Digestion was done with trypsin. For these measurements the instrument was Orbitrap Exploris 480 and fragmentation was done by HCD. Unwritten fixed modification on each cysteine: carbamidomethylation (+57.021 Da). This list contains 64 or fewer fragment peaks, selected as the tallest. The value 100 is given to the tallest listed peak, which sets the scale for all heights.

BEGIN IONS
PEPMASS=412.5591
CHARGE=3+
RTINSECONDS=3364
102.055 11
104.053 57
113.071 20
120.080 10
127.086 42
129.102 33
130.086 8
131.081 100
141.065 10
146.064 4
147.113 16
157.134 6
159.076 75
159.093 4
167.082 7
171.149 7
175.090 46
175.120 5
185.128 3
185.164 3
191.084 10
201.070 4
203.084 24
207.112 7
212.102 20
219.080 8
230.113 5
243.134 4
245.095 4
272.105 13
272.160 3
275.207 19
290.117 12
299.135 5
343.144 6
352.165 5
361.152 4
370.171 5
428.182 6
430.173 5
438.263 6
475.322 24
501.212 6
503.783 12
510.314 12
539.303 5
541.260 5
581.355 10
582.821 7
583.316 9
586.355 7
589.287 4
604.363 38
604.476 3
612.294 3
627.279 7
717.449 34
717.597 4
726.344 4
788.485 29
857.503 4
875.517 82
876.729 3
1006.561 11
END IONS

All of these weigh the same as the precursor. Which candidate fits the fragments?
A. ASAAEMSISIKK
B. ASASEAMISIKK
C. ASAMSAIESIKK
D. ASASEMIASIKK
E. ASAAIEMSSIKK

Answer C: ASAMSAIESIKK. b and y ion matches: 9 for A, 9 for B, 15 for C, 9 for D and 9 for E.

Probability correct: 99%
What each peak is:
imm E	102.055
imm M	104.053
y1-H2O	129.102
y1-NH3	130.086
a2	131.081
b2-H2O	141.065
y1	147.113
AI-CO internal	157.134
b2	159.076
AM-CO internal	175.090
AI internal	185.128
MS-CO internal	191.084
MS-H2O internal	201.070
AM internal	203.084
b3-H2O	212.102
MS internal	219.080
b3	230.113
IE internal	243.134
SAM-H2O internal	272.105
SAI internal	272.160
y2	275.207
SAM internal	290.117
b4-H2O	343.144
b4	361.152
b5-H2O	430.173
y8(2+)	438.263
y4	475.322
b6-H2O	501.212
y9(2+)	503.783
y10(2+)	539.303
y11(2+)	582.821
y5-H2O	586.355
y5	604.363
y6	717.449
y7	788.485
y8-H2O	857.503
y8	875.517
y9	1006.561